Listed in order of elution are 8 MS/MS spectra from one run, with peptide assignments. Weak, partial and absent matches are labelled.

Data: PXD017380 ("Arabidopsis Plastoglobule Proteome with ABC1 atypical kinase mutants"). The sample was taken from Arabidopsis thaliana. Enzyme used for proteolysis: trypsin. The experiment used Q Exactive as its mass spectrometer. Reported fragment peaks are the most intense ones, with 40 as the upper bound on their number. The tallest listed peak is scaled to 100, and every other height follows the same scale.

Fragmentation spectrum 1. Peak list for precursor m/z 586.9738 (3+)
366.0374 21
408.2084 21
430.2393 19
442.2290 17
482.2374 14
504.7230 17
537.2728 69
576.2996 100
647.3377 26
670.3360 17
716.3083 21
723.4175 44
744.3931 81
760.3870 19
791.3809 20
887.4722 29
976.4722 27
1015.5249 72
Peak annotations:
408.2084 → y4
576.2996 → y6
647.3377 → y7
723.4175 → b7
744.3931 → y8
1015.5249 → b9
Peptide matches: {"LDGRPLAYEPAPASSSK": 0.90}
PTMs: none | Molecular formula: C77H123N21O26 | Error: +2.7 ppm | Share of listed intensity explained: 54% | Order taken from the database: L1-A7, Y8-E9, P12-A13, S14-K17

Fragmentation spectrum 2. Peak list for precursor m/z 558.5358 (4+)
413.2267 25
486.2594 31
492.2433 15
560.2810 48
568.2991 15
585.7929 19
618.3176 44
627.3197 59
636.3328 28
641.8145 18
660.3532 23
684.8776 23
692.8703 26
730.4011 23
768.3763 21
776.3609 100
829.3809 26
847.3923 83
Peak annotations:
486.2594 → b4
560.2810 → y4
585.7929 → b10++
627.3197 → b11-H2O++
636.3328 → b11++
692.8703 → b12++
776.3609 → y6
829.3809 → y7-H2O
847.3923 → y7
Peptide matches: {"KEEVKPQETTTLASEFEHK": 0.90}
PTMs: none | Molecular formula: C97H155N25O35 | Error: +1.1 ppm | Share of listed intensity explained: 67% | Order taken from the database: K1-V4, K5-T10, S14-E15, F16-K19

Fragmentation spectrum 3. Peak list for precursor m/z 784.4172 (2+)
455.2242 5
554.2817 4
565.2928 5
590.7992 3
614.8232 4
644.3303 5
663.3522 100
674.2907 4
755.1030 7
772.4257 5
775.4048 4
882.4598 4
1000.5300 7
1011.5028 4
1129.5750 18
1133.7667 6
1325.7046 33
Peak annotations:
554.2817 → b10-NH3++
565.2928 → y10++
614.8232 → y11++
644.3303 → y6
663.3522 → y12++
772.4257 → y7
775.4048 → precursor-H2O++
1000.5300 → y9
1129.5750 → y10
1325.7046 → y12
Peptide matches: {"EIPVEEVKAEEPAK": 0.90}
PTMs: none | Molecular formula: C69H114N16O25 | Error: +3.7 ppm | Share of listed intensity explained: 85% | Order taken from the database: E1-I2, E6-V7, A9-K14

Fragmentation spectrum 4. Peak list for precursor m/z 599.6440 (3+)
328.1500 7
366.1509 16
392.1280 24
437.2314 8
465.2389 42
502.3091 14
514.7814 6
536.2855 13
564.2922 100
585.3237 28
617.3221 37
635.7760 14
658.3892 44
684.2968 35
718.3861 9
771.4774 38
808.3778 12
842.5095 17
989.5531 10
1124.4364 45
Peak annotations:
366.1509 → b3
564.2922 → b5
585.3237 → y11-CH4SO++
617.3221 → y11++
658.3892 → y6
771.4774 → y7
808.3778 → b7
842.5095 → y8
989.5531 → y9
Peptide matches: {"HNNVVPM[Oxidation]M[Oxidation]ALGVNQLK": 0.90}
PTMs: oxidation on M7 and oxidation on M8 | Molecular formula: C76H129N23O23S2 | Error: +1.6 ppm | Share of listed intensity explained: 58% | Order taken from the database: H1-N3, P6-M7, G11-K16

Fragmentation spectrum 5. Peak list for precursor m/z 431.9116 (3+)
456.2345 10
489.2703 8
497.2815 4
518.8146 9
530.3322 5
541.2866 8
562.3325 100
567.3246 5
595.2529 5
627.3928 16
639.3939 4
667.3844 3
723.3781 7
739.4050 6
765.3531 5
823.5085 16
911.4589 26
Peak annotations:
456.2345 → y9++
489.2703 → y5
541.2866 → y11++
739.4050 → y7
911.4589 → y9
Peptide matches: {"IVAVGDLHGDLGK": 0.90}
PTMs: none | Molecular formula: C57H96N16O18 | Error: +3.2 ppm | Share of listed intensity explained: 24% | Order taken from the database: I1-V2, A3-V4, G5-D6, L7-H8, G9-K13

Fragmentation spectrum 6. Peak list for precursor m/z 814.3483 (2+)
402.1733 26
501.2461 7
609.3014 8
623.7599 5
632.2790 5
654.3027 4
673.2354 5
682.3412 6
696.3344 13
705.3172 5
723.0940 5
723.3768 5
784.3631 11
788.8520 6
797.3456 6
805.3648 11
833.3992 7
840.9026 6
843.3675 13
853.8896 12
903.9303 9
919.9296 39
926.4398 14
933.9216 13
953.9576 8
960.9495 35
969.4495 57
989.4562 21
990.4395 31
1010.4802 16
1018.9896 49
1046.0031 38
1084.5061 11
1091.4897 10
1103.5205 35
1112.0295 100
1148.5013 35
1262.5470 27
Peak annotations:
609.3014 → y6
696.3344 → y7
843.3675 → y8
926.4398 → y9-CH4SO
990.4395 → y9
1084.5061 → y11-CH4SO
1091.4897 → y10
1148.5013 → y11
1262.5470 → y12
Peptide matches: {"MAYNGTFM[Oxidation]SSGGFNK": 0.99}
PTMs: oxidation on M8 | Molecular formula: C70H102N18O23S2 | Error: +0.8 ppm | Share of listed intensity explained: 23% | Order taken from the database: M1-Y3, S10-K15

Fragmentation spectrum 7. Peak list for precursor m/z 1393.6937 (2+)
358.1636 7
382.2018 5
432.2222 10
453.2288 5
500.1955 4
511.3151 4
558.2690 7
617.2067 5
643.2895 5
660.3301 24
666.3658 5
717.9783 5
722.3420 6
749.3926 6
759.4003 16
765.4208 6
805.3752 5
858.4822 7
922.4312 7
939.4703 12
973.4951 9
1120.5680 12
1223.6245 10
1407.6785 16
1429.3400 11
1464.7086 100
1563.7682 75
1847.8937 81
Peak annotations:
432.2222 → y4
558.2690 → b5
660.3301 → y6
759.4003 → y7
858.4822 → y8
922.4312 → b9-NH3
939.4703 → b9
973.4951 → y9
1120.5680 → y10
1223.6245 → b12
1407.6785 → y13
1464.7086 → y14
1563.7682 → y15
1847.8937 → y18
Peptide matches: {"TVWGNPANVANVVGGETFDVVLDNNGK": 0.90}
PTMs: none | Molecular formula: C122H188N34O41 | Error: +2.1 ppm | Share of listed intensity explained: 83% | Order taken from the database: T1-N5, P6-V9, A10-V12, G15-T17, L22-D23, N24-K27

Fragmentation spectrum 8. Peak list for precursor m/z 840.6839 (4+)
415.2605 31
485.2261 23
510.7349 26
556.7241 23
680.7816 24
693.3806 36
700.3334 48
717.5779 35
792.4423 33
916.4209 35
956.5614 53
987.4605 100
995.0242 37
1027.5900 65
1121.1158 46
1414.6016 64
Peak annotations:
485.2261 → b10-H2O++
693.3806 → y7
792.4423 → y8
916.4209 → b9
987.4605 → b10
995.0242 → y20++
Peptide matches: {"HVTFSTADGALEAAPAM[Oxidation]GIADAILDLVSSGTTLK": 0.60}